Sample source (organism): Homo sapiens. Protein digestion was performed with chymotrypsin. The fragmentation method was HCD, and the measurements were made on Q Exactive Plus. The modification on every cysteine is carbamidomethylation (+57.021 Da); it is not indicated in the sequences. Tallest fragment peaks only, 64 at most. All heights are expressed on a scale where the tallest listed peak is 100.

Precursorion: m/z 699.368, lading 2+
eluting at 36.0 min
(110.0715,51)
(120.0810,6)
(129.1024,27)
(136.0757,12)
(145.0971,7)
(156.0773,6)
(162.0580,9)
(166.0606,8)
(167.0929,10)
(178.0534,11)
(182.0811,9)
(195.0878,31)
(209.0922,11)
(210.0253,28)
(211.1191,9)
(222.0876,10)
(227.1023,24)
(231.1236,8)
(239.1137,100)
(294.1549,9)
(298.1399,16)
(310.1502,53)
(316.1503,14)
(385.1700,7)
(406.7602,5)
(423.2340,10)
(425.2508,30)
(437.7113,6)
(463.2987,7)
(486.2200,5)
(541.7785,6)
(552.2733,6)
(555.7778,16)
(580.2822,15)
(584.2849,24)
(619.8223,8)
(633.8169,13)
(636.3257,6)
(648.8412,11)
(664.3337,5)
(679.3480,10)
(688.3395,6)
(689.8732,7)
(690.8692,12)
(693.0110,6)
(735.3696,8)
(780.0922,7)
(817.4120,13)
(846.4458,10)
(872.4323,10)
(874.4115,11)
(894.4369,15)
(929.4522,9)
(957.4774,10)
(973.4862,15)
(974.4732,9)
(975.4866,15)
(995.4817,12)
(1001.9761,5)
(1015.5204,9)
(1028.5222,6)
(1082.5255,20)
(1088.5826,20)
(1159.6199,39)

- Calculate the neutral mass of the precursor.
  Neutral mass: 1396.721 Da; formula: (m/z − 1.00728) × 2.

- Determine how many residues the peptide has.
  A total of 13 residues.

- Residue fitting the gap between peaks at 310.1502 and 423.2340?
  The gap equals 113.0838 and corresponds to leucine or isoleucine (L/I), which has a residue mass of 113.0841.

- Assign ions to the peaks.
  425.2508 [y4], 846.4458 [y8], 975.4866 [y9 +E], 1088.5826 [y10 +L], 1159.6199 [y11 +A], 648.8412 [y12++ +H], 239.1137 [b2 +TH], 310.1502 [b3 +A], 423.2340 [b4 +L], 552.2733 [b5 +E], 874.4115 [b8 +ANH], 437.7113 [b8++], 973.4862 [b9 +V], 555.7778 [b10++ +H], 584.2849 [b11++ +G], 633.8169 [b12++ +V], 957.4774 [y9-H2O], 211.1191 [a2], 167.0929 [internal HG-CO], 195.0878 [internal HG], 294.1549 [internal VHG], 110.0715 [immonium H]

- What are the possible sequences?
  {"THALEANHVHGVL": 0.99}

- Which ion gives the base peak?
  Peak at m/z 239.1137, assigned b2: the first 2 residues (TH), charge 1+.

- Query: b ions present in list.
  b2, b3, b4, b5, b8, b9, b10, b11 and b12.

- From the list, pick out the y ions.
  y4, y8, y9, y10, y11 and y12.

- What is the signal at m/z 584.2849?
  The signal at m/z 584.2849 is annotated b11++: the first 11 residues (THALEANHVHG), charge 2+.